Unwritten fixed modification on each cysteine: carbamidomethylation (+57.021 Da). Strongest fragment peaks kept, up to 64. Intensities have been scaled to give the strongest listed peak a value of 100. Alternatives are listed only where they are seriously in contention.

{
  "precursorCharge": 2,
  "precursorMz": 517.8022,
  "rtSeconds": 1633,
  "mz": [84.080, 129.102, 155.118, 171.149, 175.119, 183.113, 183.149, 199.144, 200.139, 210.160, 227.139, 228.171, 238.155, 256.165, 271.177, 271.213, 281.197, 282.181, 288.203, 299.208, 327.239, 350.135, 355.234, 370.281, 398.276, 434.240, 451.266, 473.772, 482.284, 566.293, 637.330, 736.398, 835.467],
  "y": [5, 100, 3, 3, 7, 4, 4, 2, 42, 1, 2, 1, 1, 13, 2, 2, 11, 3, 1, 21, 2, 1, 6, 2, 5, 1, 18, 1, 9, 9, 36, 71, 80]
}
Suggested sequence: AKVVADYLR
P(correct): 99%
Modifications: none | Share of listed intensity explained: 72% | Bonds covered: 8 of 8 | Neutral mass: 1033.590 Da | Stretches of unproven order: none
Annotated peaks: 175.119 is y1 | 288.203 is y2 | 451.266 is y3 | 566.293 is y4 | 637.330 is y5 | 736.398 is y6 | 835.467 is y7 | 482.284 is y8(2+) | 200.139 is b2 | 299.208 is b3 | 398.276 is b4 | 271.177 is y2-NH3 | 434.240 is y3-NH3 | 473.772 is y8-NH3(2+) | 183.113 is b2-NH3 | 281.197 is b3-H2O | 282.181 is b3-NH3 | 271.213 is a3 | 370.281 is a4 | 171.149 is int. VV-CO | 199.144 is int. VV | 228.171 is int. KV | 327.239 is int. KVV | 350.135 is int. ADY | 84.080 is imm K-NH3

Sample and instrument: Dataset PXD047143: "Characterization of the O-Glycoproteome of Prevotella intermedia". Species sampled: Prevotella intermedia ATCC 25611 = DSM 20706. Experimental condition: strain: ATCC 25611. The digestion used trypsin. Instrument of acquisition: Orbitrap Fusion Lumos.